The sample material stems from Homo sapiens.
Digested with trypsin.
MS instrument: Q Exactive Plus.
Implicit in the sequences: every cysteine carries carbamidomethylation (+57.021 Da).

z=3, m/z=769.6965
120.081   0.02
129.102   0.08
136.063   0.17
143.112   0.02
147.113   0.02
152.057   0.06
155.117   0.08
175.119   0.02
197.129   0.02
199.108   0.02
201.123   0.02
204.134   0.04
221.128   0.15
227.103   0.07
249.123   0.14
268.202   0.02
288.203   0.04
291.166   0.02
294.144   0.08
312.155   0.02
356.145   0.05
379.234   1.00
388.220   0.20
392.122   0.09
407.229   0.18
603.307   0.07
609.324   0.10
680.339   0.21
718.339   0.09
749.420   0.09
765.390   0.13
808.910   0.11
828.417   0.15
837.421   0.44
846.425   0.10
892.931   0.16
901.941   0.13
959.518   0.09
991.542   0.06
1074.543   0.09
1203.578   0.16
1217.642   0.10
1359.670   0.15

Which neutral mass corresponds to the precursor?
2306.068 Da, found by subtracting 1.00728 from the m/z and multiplying the difference by 3.

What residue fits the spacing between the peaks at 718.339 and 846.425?
The two peaks differ by 128.086; this matches lysine (K), residue mass 128.095.

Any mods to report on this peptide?
Yes. To be listed: cyclisation to pyroglutamate on the N-terminus and phosphorylation on S3.

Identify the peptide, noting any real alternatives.
[Gln->pyro-Glu]-QLS[Phospho]LEGSGLGVEDLKDNTPSGK
Confidence: almost certain

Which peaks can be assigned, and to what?
147.113 [y1 +K]; 204.134 [y2 +G]; 291.166 [y3 +S]; 388.220 [y4 +P]; 603.307 [y6 +NT]; 718.339 [y7 +D]; 846.425 [y8 +K]; 959.518 [y9 +L]; 1074.543 [y10 +D]; 1203.578 [y11 +E]; 1359.670 [y13 +GV]; 680.339 [y13++]; 765.390 [y15++ +GL]; 808.910 [y16++ +S]; 837.421 [y17++ +G]; 901.941 [y18++ +E]; 392.122 [b3 +[Gln->pyro-Glu]-QLS[Phospho]]; 129.102 [y1-H2O]; 828.417 [y8-H2O]; 892.931 [y18-H2O++]; 294.144 [b3-H3PO4]; 407.229 [b4-H3PO4]; 197.129 [a2]; 199.108 [internal-TP]

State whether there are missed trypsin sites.
1 missed: after K15.

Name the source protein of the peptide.
Synergin gamma (SYNRG, Q9UMZ2), residues 750 to 771.

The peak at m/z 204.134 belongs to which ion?
It is y2 at m/z 204.134: the last 2 residues (GK), charge 1+.